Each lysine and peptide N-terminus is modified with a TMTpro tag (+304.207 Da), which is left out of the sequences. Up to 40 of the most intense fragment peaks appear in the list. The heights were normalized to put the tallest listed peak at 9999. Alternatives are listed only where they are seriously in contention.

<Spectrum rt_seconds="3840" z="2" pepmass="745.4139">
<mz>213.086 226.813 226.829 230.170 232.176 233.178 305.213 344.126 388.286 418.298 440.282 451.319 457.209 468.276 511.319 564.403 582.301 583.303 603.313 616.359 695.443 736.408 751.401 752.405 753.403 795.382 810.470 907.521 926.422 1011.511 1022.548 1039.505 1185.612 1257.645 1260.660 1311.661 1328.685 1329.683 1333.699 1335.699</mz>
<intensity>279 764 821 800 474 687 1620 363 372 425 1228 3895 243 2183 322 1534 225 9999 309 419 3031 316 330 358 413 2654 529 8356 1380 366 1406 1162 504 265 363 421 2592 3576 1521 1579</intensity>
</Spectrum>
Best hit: YDPDMLK
Estimated confidence: confident, 99%
PTMs: only the fixed ones
Formula: C55[13C]14H110N10[15N]4O19S
Order taken from the database: none
Identified fragments:
internal-DP: 213.086
whole tag: 305.213
internal-PDM: 344.126
a1: 440.282
y1: 451.319
internal-PDML: 457.209
b1: 468.276
y2: 564.403
b2: 583.303
y3: 695.443
p-H2O++: 736.408
b4: 795.382
y4: 810.470
y5: 907.521
b5: 926.422
a6: 1011.511
y6: 1022.548
b6: 1039.505

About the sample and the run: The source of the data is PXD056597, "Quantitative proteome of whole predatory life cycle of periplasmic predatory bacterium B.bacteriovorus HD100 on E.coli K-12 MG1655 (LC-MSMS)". The sample is from Bdellovibrio bacteriovorus HD100. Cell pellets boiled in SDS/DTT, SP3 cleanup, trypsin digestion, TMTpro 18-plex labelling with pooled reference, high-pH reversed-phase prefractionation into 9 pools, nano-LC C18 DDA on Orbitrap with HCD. Recorded for this sample: strain: HD100 and K-12 MG1655; material: cell pellet; genotype: wild type; medium: Ca/HEPES buffer. Digested with trypsin. The measurements were made on Orbitrap Fusion Lumos.